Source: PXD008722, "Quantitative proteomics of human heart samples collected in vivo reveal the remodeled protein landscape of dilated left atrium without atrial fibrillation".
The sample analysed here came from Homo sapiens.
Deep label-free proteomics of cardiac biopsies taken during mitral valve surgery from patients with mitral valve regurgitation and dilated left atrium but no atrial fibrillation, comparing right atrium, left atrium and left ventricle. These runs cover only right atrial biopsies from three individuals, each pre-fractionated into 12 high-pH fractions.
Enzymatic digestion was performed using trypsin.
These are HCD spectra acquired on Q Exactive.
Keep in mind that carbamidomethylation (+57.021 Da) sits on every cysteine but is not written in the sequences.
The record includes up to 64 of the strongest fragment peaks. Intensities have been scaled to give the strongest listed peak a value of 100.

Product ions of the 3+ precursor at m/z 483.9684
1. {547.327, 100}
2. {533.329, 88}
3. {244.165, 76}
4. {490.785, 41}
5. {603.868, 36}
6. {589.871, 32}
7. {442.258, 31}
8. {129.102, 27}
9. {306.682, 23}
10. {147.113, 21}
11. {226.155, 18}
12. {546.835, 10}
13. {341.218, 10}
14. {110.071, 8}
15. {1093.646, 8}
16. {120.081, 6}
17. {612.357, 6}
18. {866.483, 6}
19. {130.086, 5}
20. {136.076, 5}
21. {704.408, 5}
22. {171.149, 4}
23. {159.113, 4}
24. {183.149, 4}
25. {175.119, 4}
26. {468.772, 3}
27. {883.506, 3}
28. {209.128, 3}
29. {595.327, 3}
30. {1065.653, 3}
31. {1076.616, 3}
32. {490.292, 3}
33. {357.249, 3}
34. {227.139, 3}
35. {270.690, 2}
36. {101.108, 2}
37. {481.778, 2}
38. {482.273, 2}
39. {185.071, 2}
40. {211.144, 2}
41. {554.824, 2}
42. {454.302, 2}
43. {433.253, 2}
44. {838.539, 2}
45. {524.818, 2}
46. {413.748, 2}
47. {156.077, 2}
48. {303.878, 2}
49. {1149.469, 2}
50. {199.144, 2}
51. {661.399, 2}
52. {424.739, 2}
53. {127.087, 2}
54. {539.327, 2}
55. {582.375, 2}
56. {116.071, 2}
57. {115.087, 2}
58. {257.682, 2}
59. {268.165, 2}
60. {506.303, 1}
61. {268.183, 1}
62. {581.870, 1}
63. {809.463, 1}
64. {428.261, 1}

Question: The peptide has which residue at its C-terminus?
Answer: Lysine, K.

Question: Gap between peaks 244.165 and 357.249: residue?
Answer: Gap of 113.084 observed, consistent with residue mass 113.084 for leucine or isoleucine (L/I).

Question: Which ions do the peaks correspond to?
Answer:
547.327  b10(2+)
244.165  y2
490.785  b9(2+)
603.868  b11(2+)
442.258  b8(2+)
129.102  y1-18
306.682  b5(2+)
147.113  y1
226.155  y2-18
1093.646  b10
612.357  b5
866.483  b8-17
130.086  y1-17
183.149  internal PI-28
468.772  y9-17(2+)
883.506  b8
595.327  b5-17
1065.653  a10
1076.616  b10-17
357.249  y3
227.139  y2-17
101.108  Imm-K
481.778  b9-18(2+)
482.273  b9-17(2+)
211.144  internal PI
433.253  b8-18(2+)
838.539  y8
413.748  b7(2+)
268.165  internal GPI
809.463  b7-17

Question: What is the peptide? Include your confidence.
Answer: RRLADLTGPIIPK (99%)